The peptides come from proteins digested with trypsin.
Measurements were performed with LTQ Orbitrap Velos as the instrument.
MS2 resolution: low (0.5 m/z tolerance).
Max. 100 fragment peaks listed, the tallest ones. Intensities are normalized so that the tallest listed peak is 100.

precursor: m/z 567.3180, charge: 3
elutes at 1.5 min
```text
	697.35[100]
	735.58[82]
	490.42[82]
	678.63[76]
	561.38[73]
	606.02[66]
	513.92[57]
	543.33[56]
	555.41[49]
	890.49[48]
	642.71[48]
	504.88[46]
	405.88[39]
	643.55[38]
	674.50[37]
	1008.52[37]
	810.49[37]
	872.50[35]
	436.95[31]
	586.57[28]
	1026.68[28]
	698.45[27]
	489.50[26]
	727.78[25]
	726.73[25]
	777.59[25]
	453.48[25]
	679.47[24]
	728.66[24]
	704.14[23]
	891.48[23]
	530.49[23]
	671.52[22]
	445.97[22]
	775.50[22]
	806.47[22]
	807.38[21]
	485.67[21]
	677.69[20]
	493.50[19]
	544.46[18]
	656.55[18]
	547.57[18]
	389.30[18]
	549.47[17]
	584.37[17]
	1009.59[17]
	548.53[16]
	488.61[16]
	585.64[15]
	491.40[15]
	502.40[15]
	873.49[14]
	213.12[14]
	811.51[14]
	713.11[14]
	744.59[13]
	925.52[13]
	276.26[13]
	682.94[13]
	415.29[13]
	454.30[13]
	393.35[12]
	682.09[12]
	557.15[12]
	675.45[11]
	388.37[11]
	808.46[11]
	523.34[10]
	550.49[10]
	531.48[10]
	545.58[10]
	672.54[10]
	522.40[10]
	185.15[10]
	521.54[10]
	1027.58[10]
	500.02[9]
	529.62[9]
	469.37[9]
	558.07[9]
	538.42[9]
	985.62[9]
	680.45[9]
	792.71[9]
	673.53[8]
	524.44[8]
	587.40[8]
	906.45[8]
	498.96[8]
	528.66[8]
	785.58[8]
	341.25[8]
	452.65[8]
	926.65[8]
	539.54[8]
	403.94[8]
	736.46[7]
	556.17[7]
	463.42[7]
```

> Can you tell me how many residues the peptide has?
15 residues long.

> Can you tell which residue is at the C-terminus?
Residue: lysine (K).

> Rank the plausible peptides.
LVQQDLIDTLATLEK
Assignment confidence: 0.99
Alternative assignments: nothing close

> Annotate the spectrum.
697.35 [b6], 490.42 [y4], 561.38 [y5], 606.02 [b11 2+], 513.92 [b9 2+], 890.49 [y8], 504.88 [b9-H2O 2+], 405.88 [b7 2+], 674.50 [y6], 810.49 [b7], 1026.68 [b9], 698.45 [b6 13C], 777.59 [b14 2+], 891.48 [y8 13C], 445.97 [y8 2+], 775.50 [y7], 656.55 [b12 2+], 389.30 [y3], 584.37 [b5], 491.40 [y4 13C], 502.40 [y9 2+], 213.12 [b2], 811.51 [b7 13C], 713.11 [b13 2+], 744.59 [y13 2+], 925.52 [b8], 276.26 [y2], 675.45 [y6 13C], 388.37 [y7 2+], 1027.58 [b9 13C], 469.37 [b4], 341.25 [b3], 926.65 [b8 13C], 463.42 [b8 2+]

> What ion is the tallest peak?
That's b6 at m/z 697.35, in other words the first 6 residues (LVQQDL), charge 1+.